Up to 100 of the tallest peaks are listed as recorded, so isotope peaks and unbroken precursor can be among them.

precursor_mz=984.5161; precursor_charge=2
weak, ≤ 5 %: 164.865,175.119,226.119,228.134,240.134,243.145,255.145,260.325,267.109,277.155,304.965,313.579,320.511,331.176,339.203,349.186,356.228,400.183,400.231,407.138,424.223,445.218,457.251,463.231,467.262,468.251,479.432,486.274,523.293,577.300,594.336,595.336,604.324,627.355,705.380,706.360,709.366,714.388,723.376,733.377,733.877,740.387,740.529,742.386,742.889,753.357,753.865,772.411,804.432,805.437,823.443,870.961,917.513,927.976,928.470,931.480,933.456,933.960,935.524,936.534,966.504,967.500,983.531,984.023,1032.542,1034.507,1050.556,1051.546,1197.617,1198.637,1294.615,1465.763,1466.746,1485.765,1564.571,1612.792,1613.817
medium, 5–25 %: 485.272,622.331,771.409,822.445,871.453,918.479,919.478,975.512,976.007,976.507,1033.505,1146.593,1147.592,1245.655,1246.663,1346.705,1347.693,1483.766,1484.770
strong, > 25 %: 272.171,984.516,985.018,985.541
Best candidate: INKEHTVLDFGSGLGGPAR (prob. 0.98)
Bonds covered: 15 of 18
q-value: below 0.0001
Protein match: phosphoethanolamine N-methyltransferase (NEMVEDRAFT_v1g245654, A7SJF3)
Residues: 64-82
Observed mass: 1967.018 Da
Residues the ladder does not order: G13-L14, G16-A18
Fragment assignments: 175.119 is y1 | 226.119 is internal-GPA | 228.134 is b2 | 243.145 is internal-NK | 267.109 is internal-EH | 339.203 is b3-NH3 | 356.228 is b3 | 400.231 is y4 | 457.251 is y5 | 467.262 is b4-H2O | 485.272 is b4 | 486.274 is b4 isotope | 594.336 is a5 | 595.336 is a5 isotope | 604.324 is b5-H2O | 622.331 is b5 | 627.355 is y7 | 714.388 is y8 | 723.376 is b6 | 733.377 is y15-H2O++ | 733.877 is y15-H2O++ isotope | 742.386 is y15++ | 742.889 is y15++ isotope | 771.409 is y9 | 772.411 is y9 isotope | 804.432 is b7-H2O | 805.437 is b7-H2O isotope | 822.445 is b7 | 823.443 is b7 isotope | 870.961 is y17++ | 917.513 is b8-H2O | 918.479 is y10 | 919.478 is y10 isotope | 927.976 is y18++ | 928.470 is y18++ isotope | 935.524 is b8 | 936.534 is b8 isotope | 975.512 is prec-H2O++ | 976.007 is prec-H2O++ isotope | 976.507 is prec-H2O++ 2nd isotope | 984.516 is prec++ | 985.018 is prec++ isotope | 1032.542 is b9-H2O | 1033.505 is y11 | 1034.507 is y11 isotope | 1050.556 is b9 | 1146.593 is y12 | 1147.592 is y12 isotope | 1197.617 is b10 | 1245.655 is y13 | 1246.663 is y13 isotope | 1346.705 is y14 | 1465.763 is y15-H2O | 1466.746 is y15-NH3 | 1483.766 is y15 | 1484.770 is y15 isotope | 1485.765 is y15 2nd isotope | 1612.792 is y16

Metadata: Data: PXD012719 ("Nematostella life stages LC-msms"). Biological source: Nematostella vectensis. Protease: trypsin. Peptides were fragmented with HCD and the spectra were recorded on Q Exactive.